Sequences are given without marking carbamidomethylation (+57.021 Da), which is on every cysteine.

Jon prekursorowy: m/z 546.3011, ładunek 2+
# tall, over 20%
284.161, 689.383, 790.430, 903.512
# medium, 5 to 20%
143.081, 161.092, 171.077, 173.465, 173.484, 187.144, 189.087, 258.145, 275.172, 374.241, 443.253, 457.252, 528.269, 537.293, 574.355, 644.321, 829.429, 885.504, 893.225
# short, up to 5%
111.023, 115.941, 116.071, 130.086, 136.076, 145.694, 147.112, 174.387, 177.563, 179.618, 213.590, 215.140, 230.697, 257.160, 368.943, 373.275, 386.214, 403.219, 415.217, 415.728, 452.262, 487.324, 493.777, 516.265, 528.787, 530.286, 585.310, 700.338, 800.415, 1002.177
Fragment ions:
- y7, 790.43
- y8, 903.51
- y6, 689.38
- b3-H2O, 284.16
- b2, 189.09
- y5, 574.36
- a2, 161.09
- parent-H2O^2, 537.29
- y3, 374.24
- y2, 275.17
- y8-H2O, 885.50
- y2-NH3, 258.15
- internal-TL-CO, 187.14
- y8-H2O^2, 443.25
- b2-H2O, 171.08
- internal-TL, 215.14
- y4, 487.32
- y9-H2O^2, 493.78
- internal-DSLV, 415.22
- b4, 403.22
- y2-H2O, 257.16
- y8^2, 452.26
- y1, 147.11
- y1-NH3, 130.09
Likeliest peptide: STLTDSLVQK (99%)
Mods: none
Chemical formula: C46H82N12O18
Mass error: +0.6 ppm
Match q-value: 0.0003
Source protein: Elongation factor 2 (eft2b, B6JXX7)
Taxon: Schizosaccharomyces japonicus
Measured neutral mass: 1090.588 Da
Residues whose order the peaks leave open: S1-T2

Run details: The sample under study is from Schizosaccharomyces japonicus. Cells lysed in RIPA buffer; biotinylated proteins captured on streptavidin beads, trypsin-digested, desalted on SOLAµ plates; label-free nanoLC-MS/MS (Easy-nLC 1200, 60-min C18 gradient) on Orbitrap Fusion; MaxQuant search. Conditions of this sample: material: vegetative cells; genotype: Pab2-TurboID fusion; treatment: bait: Pab2-TurboID proximity labeling; extract: streptavidin enrichment of biotinylated proteins. Cleaved with trypsin. Mass spectrometer Orbitrap Fusion, fragmentation HCD.